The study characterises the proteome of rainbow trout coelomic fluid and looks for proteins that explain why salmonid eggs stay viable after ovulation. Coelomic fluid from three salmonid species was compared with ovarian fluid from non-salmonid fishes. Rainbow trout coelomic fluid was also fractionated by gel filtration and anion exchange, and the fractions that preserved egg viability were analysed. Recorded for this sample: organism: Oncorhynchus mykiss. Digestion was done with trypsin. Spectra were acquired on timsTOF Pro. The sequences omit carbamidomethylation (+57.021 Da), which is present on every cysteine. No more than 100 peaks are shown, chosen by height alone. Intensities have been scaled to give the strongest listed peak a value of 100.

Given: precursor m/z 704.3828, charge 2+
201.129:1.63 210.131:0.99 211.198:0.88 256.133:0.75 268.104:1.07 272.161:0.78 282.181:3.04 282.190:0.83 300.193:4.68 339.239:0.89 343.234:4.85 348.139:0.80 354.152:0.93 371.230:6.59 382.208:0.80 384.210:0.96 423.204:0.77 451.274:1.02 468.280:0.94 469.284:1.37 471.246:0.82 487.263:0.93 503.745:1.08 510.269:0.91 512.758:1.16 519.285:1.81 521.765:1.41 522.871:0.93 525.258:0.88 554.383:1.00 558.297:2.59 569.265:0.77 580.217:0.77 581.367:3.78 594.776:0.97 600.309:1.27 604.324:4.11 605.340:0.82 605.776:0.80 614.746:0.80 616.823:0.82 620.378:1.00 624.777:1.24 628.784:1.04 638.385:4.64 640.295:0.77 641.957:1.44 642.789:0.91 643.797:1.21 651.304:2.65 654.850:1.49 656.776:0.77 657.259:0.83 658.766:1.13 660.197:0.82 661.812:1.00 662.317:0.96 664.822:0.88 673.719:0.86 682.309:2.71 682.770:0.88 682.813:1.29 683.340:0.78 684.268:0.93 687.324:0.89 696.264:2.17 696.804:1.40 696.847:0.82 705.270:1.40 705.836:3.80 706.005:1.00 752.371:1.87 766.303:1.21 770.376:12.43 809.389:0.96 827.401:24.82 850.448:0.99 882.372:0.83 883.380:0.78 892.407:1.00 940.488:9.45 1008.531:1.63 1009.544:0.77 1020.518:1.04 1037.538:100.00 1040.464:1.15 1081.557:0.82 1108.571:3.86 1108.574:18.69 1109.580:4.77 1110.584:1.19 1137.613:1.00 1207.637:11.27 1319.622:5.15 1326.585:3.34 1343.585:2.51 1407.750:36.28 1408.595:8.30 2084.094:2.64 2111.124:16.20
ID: VTVAPIGPDGTPQR
Posterior probability: 99%
PTMs: none
Chemical formula: C61H102N18O20
Calculated monoisotopic mass: 1406.7518 Da
Share of listed intensity explained: 69%
Cleavages seen: 9 of 13
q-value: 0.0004
Observed mass: 1406.751 Da
What each peak is: 272.161 is internal-TVA | 282.181 is b3-H2O | 300.193 is b3 | 343.234 is a4 | 371.230 is b4 | 468.280 is b5 | 510.269 is y10-H2O²⁺ | 558.297 is y5 | 581.367 is b6 | 604.324 is y12²⁺ | 620.378 is b7-H2O | 638.385 is b7 | 654.850 is y13²⁺ | 752.371 is y7-H2O | 770.376 is y7 | 809.389 is y8-H2O | 827.401 is y8 | 940.488 is y9 | 1008.531 is b11 | 1020.518 is y10-NH3 | 1037.538 is y10 | 1108.574 is y11 | 1109.580 is y11 iso1 | 1110.584 is y11 iso2 | 1207.637 is y12 | 1407.750 is parent